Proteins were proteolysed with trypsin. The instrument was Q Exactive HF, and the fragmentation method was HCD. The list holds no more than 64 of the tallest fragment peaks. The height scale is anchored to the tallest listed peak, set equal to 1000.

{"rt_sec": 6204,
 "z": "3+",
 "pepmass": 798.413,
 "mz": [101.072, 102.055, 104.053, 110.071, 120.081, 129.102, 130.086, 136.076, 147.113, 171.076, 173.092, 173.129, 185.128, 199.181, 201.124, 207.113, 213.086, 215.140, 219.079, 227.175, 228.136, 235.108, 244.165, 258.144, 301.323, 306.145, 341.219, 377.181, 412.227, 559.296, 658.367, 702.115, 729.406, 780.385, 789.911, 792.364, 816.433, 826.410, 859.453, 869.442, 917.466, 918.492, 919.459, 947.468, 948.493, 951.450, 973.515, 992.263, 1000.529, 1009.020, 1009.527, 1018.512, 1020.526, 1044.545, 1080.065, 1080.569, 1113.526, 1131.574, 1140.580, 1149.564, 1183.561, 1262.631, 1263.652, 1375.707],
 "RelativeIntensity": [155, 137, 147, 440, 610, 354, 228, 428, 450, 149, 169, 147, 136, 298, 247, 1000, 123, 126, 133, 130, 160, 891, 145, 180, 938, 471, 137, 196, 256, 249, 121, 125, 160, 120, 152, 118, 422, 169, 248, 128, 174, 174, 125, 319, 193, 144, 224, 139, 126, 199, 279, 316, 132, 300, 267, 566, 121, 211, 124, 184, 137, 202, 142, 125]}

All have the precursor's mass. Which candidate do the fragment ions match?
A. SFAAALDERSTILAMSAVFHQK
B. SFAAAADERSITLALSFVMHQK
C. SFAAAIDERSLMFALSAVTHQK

(A)

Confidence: 99%
What each peak is: a2 = 207.113, b2 = 235.108, Imm-F = 120.081, y20^2 M+1 = 1080.569, b3 = 306.145, y1 = 147.113, Imm-H = 110.071, y7 = 816.433, y1-H2O = 129.102, y8 = 947.468, y9 = 1018.512, y19^2 = 1044.545, IL-CO internal = 199.181, y18^2 M+1 = 1009.527, y20^2 = 1080.065, y3 = 412.227, y4 = 559.296, y15^2 = 859.453, y1-NH3 = 130.086, y17^2 = 973.515, b12 = 1262.631, y18^2 = 1009.020, b4 = 377.181, b11 = 1149.564, y2-NH3 = 258.144, y6 = 729.406, Imm-Q = 101.072, Imm-M = 104.053, Imm-E = 102.055, AL internal = 185.128, MS internal = 219.079, IL internal = 227.175, y18-NH3^2 = 1000.529, TI internal = 215.140, b13 = 1375.707, y5 = 658.367, b15-H2O^2 = 780.385